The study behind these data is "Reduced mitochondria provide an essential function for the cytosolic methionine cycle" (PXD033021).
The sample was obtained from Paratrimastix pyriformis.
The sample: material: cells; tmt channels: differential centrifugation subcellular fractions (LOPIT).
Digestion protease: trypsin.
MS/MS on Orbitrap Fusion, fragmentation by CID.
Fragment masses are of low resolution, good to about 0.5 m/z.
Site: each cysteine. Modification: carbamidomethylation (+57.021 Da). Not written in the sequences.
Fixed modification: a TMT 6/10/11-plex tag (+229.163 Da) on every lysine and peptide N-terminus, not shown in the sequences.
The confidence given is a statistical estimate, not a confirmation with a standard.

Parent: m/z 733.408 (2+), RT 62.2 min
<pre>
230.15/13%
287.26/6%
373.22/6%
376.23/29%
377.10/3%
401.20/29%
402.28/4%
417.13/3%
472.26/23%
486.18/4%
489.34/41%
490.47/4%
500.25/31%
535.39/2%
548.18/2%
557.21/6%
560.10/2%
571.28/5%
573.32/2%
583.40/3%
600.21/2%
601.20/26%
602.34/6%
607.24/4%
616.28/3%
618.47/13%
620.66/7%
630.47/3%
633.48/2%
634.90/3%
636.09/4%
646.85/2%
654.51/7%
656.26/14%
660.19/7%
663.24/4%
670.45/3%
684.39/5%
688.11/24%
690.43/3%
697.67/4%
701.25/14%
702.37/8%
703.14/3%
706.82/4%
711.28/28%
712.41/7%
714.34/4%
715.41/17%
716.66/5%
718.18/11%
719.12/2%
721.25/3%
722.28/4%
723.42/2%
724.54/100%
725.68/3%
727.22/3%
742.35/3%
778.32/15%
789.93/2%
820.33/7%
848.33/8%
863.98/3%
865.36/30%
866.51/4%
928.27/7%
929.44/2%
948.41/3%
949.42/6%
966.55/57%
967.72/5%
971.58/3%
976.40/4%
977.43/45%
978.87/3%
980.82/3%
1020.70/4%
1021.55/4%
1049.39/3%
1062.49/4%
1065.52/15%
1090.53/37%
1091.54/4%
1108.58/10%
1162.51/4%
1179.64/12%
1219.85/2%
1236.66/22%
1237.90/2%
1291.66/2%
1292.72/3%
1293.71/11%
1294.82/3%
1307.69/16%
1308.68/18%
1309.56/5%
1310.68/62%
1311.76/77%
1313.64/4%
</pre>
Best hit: GNVTSCELK, probability 99%
Calculated monoisotopic mass: 1464.8012 Da
Intensity explained: 48%
Backbone bonds with an ion: 8 of 8
Taxon: Paratrimastix pyriformis
Order taken from the database: none
Peak assignments: b1 (287.26), a2 (373.22), y1 (376.23), y1 M+1 (377.10), b2 (401.20), b2 M+1 (402.28), a3 or y2-NH3 (472.26), y2 (489.34), y2 M+1 (490.47), b3 (500.25), a4 (573.32), y3 (618.47), prec-H2O 2+ (724.54), y4 (778.32), a6 (820.33), b6 (848.33), y5 (865.36), y5 M+1 (866.51), y6-H2O (948.41), y6 (966.55), y6 M+1 (967.72), b7 (977.43), a8 (1062.49), y7 (1065.52), b8 (1090.53), b8 M+1 (1091.54), y8-NH3 (1162.51), y8 (1179.64)